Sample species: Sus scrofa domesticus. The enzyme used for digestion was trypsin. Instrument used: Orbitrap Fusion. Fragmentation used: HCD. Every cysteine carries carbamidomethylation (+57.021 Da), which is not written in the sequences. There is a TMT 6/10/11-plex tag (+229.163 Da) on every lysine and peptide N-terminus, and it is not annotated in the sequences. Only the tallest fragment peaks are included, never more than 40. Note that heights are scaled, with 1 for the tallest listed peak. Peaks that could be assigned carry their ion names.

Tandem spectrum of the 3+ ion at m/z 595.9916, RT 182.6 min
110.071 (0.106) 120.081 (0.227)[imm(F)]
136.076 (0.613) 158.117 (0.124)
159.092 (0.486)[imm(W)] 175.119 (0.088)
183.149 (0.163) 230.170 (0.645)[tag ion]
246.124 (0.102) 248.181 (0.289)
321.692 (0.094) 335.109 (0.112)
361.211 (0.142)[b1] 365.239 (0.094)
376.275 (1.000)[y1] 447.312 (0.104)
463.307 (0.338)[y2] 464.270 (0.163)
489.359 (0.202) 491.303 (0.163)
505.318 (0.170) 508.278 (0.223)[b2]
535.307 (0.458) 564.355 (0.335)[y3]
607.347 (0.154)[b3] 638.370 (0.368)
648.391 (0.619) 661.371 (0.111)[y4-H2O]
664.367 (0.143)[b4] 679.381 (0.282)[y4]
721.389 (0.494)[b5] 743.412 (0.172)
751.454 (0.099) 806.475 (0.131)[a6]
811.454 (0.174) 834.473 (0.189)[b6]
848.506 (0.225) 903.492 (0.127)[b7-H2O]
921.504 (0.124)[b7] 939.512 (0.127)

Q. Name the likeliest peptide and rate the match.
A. MFVGGLSWDTSK, probability 99%

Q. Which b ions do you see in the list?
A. b1, b2, b3, b4, b5, b6 and b7.

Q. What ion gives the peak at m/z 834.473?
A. Peak m/z 834.473 -> b6: the first 6 residues (MFVGGL), charge 1+.